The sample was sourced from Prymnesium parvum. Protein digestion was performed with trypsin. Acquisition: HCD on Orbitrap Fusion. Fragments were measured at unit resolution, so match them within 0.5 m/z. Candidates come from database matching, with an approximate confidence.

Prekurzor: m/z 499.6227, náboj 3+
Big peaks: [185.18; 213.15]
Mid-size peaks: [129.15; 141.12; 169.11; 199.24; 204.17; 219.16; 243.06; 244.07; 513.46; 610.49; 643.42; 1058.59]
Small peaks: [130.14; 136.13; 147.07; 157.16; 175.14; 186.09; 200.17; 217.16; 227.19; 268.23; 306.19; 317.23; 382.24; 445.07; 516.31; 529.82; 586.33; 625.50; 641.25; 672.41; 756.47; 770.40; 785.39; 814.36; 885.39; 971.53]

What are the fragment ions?
a2 at 185.18; b2 at 213.15; y5 at 610.49; y9 at 1058.59; y1-H2O at 129.15; y4 at 513.46; y8 at 971.53; y1 at 147.07; y6 at 770.40; y10++ at 586.33; y9++ at 529.82

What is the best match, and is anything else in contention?
LVLISSNC(cam)PPLRK - 0.99

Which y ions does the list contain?
y1, y4, y5, y6, y8, y9 and y10.

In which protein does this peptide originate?
Ribosomal protein eL8/eL30/eS12/Gadd45 domain-containing protein (AB1Y20_007858, A0AB34IT12), residues 50 to 62.

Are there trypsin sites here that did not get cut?
1 missed: after R12.